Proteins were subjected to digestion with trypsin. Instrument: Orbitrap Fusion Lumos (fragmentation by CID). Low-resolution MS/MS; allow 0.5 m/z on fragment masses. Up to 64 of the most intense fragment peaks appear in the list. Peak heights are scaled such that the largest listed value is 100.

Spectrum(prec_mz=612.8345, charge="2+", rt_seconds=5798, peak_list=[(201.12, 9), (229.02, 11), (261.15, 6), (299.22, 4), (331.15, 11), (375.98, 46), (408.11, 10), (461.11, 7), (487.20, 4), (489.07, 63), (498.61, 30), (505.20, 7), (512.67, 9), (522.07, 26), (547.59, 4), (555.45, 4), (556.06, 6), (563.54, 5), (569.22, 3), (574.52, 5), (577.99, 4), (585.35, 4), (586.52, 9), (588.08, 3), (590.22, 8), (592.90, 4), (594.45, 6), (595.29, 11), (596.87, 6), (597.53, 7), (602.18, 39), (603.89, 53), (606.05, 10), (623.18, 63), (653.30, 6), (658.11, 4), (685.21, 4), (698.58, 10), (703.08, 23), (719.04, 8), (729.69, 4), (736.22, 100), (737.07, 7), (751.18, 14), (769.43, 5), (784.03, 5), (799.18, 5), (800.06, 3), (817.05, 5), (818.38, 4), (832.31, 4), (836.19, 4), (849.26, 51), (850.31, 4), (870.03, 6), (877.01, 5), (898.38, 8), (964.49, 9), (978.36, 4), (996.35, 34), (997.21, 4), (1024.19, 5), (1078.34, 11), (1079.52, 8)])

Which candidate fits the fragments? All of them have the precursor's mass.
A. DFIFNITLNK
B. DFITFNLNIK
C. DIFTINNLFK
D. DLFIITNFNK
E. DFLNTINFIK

Option D, DLFIITNFNK.

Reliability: confident
Peak annotations: 229.02 (b2), 375.98 (b3), 408.11 (y3), 461.11 (a4), 489.07 (b4), 498.61 (y8++), 522.07 (y4), 602.18 (b5), 603.89 (parent-H2O++), 606.05 (y5-NH3), 623.18 (y5), 685.21 (b6-H2O), 703.08 (b6), 736.22 (y6), 737.07 (y6 iso1), 799.18 (b7-H2O), 832.31 (y7-NH3), 849.26 (y7), 850.31 (y7 iso1), 964.49 (b8), 978.36 (y8-H2O), 996.35 (y8), 997.21 (y8 iso1), 1078.34 (b9), 1079.52 (b9 iso1)